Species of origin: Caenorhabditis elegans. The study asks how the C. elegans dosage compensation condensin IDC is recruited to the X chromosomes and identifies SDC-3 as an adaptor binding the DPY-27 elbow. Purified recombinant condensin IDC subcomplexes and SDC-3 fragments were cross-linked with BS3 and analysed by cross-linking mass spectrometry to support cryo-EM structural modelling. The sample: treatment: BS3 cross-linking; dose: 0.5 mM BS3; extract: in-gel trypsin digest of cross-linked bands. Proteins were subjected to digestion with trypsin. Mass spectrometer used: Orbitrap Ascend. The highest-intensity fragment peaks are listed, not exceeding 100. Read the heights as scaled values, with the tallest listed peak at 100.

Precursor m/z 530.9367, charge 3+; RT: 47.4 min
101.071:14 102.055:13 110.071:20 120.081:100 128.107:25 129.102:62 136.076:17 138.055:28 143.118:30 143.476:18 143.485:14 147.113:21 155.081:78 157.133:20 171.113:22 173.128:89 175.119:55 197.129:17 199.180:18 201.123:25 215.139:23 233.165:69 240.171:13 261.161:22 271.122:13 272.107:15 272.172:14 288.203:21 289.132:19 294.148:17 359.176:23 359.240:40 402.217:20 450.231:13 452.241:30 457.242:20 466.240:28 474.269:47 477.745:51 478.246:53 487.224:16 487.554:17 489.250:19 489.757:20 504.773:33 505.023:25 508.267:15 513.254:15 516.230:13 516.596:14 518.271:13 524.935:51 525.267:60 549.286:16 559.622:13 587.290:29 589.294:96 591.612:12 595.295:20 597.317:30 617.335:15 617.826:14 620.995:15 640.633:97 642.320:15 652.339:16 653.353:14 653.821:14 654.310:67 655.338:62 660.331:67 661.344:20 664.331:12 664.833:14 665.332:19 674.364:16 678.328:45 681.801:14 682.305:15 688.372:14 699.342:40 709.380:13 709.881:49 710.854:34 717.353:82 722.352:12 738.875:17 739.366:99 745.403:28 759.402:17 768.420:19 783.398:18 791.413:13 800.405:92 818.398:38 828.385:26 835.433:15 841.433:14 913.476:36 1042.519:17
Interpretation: C(+57.02)KLFEIT(-18.01)GADDAIR
Confidence: favoured, 80%
Alternative assignments: n/a
Precursor neutral mass: 1589.788 Da
Fragment assignments:
| m/z | ion |
|---|---|
| 175.119 | y(1) |
| 288.203 | y(2) |
| 359.240 | y(3) |
| 474.269 | y(4) |
| 589.294 | y(5) |
| 660.331 | y(6) |
| 717.353 | y(7) |
| 359.176 | y(7)^2+ |
| 913.476 | y(9) |
| 457.242 | y(9)^2+ |
| 1042.519 | y(10) |
| 595.295 | y(11)^2+ |
| 289.132 | b(2) |
| 402.217 | b(3) |
| 549.286 | b(4) |
| 678.328 | b(5) |
| 791.413 | b(6) |
| 466.240 | b(8)^2+ |
| 642.320 | y(6)-H2O |
| 699.342 | y(7)-H2O |
| 513.254 | y(10)-NH3^2+ |
| 271.122 | b(2)-H2O |
| 272.107 | b(2)-NH3 |
| 524.935 | precursor-H2O^3+ |
| 525.267 | precursor-NH3^3+ |
| 102.055 | Imm-E |
| 120.081 | Imm-F |